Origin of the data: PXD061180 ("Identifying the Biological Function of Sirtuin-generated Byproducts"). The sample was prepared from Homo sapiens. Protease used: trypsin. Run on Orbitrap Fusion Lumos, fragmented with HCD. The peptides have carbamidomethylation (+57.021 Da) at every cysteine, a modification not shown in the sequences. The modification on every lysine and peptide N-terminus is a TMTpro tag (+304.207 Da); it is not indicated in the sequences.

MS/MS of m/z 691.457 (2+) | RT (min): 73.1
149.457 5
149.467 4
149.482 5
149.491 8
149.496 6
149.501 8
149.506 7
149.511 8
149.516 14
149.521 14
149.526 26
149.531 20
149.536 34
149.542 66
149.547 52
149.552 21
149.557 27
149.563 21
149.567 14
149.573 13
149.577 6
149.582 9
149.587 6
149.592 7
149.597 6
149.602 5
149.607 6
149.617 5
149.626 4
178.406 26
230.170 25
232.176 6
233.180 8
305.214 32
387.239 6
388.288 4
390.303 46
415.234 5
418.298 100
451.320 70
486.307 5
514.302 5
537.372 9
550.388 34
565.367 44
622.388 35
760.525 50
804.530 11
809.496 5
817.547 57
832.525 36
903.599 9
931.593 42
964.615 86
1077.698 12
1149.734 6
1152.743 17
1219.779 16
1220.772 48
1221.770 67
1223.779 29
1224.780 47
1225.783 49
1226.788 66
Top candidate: IFGPLVK 0.95
Modifications: only the fixed ones | Calculated mass: 1380.8990 Da | Matched intensity: 43% | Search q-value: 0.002 | Protein match: Regulator of nonsense transcripts 1 (UPF1, Q92900) | Observed mass: 1380.899 Da | Termini: one end was not made by the enzyme
Ion assignments: intact tag 305.214; a1 390.303; FGPL internal 415.234; b1 418.298; y1 451.320; a2 537.372; y2 550.388; b2 565.367; b3 622.388; y4 760.525; a5 804.530; y5 817.547; b5 832.525; a6 903.599; b6 931.593; y6 964.615